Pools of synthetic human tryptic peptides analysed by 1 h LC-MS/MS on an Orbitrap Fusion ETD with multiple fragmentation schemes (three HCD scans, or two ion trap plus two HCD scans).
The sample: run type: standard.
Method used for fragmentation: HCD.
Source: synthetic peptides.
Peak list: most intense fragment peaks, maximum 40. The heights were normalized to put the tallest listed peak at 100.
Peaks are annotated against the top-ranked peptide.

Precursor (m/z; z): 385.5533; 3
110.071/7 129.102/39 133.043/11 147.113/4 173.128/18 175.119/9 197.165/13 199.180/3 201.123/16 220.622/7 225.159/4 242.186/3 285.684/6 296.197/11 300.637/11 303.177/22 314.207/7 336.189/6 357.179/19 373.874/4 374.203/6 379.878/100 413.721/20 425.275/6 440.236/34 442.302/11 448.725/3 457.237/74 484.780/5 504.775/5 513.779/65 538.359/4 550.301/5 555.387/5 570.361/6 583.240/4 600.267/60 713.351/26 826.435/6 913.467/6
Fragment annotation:
379.878	parent-NH3 3+
457.237	y7 2+
513.779	y8 2+
600.267	y4
440.236	y3
713.351	y5
303.177	y2
413.721	y6 2+
357.179	y5 2+
173.128	int(LS-CO)
201.123	int(LS)
133.043	C(cam) immonium
442.302	b4
296.197	int(LSL-H2O)
300.637	y4 2+
175.119	y1
314.207	int(LSL)
110.071	H immonium
220.622	y3 2+
826.435	y6
913.467	y7
425.275	b4-NH3
555.387	b5
504.775	y8-H2O 2+
538.359	b5-NH3
583.240	y4-NH3
225.159	b2-NH3
448.725	y7-NH3 2+
242.186	b2
Rank 1: KLSLIC[+57.0215]HQR
Confidence: very strong
Modified residues: carbamidomethylation on C6; Elemental formula: C49H87N17O13S; Calculated mass: 1153.6390 Da; Precursor error: -0.8 ppm; Matched intensity: 85%; Bonds covered: 8 of 8; Measured neutral mass: 1153.638 Da; Order taken from the database: none